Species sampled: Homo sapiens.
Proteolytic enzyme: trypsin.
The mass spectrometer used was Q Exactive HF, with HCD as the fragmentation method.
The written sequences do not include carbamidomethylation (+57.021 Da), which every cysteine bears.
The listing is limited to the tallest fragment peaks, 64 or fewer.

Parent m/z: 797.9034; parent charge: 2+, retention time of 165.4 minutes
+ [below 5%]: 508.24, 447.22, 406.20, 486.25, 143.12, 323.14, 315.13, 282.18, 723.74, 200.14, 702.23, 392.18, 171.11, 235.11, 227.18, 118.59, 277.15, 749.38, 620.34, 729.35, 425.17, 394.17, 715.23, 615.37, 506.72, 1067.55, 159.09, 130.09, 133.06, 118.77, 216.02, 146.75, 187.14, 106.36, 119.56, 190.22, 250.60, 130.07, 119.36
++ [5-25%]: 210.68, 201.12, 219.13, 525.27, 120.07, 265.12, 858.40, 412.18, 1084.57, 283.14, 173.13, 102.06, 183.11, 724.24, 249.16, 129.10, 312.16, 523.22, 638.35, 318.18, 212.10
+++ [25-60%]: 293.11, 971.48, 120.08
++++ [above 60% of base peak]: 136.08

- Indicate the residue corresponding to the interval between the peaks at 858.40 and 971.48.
  The two peaks differ by 113.08; this matches leucine or isoleucine (L/I), residue mass 113.08.

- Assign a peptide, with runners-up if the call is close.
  {"FGIEPNAELIYEVT": "very strong"}

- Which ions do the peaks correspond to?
  120.07 = y_1, 219.13 = y_2, 318.18 = b_3, 447.22 = b_4, 729.35 = b_7, 858.40 = b_8, 971.48 = b_9, 1084.57 = b_10, 102.06 = y_1-H2O, 201.12 = y_2-H2O, 1067.55 = b_10-NH3, 143.12 = int GI-CO, 171.11 = int GI, 212.10 = int PN, 227.18 = int LI, 249.16 = int IY-CO, 265.12 = int YE-CO, 277.15 = int IY, 283.14 = int PNA, 293.11 = int YE, 315.13 = int NAE, 392.18 = int YEV, 406.20 = int IYE, 412.18 = int EPNA, 525.27 = int PNAEL, 638.35 = int PNAELI, 120.08 = immonium F, 136.08 = immonium Y

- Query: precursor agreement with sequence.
  The calculated value is m/z 797.9036, and the resulting error is -0.2 ppm.

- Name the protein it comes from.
  Peptidyl-prolyl cis-trans isomerase FKBP5 (FKBP5, Q13451), residues 233 to 246.

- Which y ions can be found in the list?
  y1 and y2.

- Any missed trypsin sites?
  Missed sites: 0.